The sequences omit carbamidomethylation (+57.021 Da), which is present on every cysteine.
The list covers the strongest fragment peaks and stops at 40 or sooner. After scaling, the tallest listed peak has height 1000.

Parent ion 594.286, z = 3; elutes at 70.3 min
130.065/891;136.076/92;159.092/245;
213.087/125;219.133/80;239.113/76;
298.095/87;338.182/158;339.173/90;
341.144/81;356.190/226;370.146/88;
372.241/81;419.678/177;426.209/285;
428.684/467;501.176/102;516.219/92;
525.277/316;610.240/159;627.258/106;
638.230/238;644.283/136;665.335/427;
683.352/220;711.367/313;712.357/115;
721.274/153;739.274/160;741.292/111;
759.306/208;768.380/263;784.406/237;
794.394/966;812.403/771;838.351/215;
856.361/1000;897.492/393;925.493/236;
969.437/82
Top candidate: RPGDVWTLPDQCHTV (99%)
Elemental formula: C77H117N23O24S
Source protein: von Willebrand factor (VWF, P04275)
Protein positions: 1888-1902
Organism: Homo sapiens
Order not fixed by the main ion series: R1-D4, T14-V15
Interpreted peaks: 159.092 [Imm-W] | 213.087 [internal PD] | 219.133 [y_2] | 239.113 [internal HT] | 298.095 [internal CH] | 338.182 [y_3-H2O] | 341.144 [internal PDQ] | 356.190 [y_3] | 419.678 [y_7-H2O²⁺] | 426.209 [b_4] | 428.684 [y_7²⁺] | 501.176 [internal PDQC] | 516.219 [y_4] | 525.277 [b_5] | 627.258 [y_5-NH3] | 638.230 [internal PDQCH] | 644.283 [y_5] | 711.367 [b_6] | 741.292 [y_6-H2O] | 759.306 [y_6] | 784.406 [a_7] | 794.394 [b_7-H2O] | 812.403 [b_7] | 838.351 [y_7-H2O] | 856.361 [y_7] | 897.492 [a_8] | 925.493 [b_8] | 969.437 [y_8]

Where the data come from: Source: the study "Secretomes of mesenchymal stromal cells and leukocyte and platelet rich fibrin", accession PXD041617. The specimen is from Homo sapiens. Sample conditions: material: L-PRF conditioned medium; extract: conditioned medium, 3 kDa ultrafiltration. Enzyme used for proteolysis: trypsin. Instrument: LTQ Orbitrap Elite, HCD.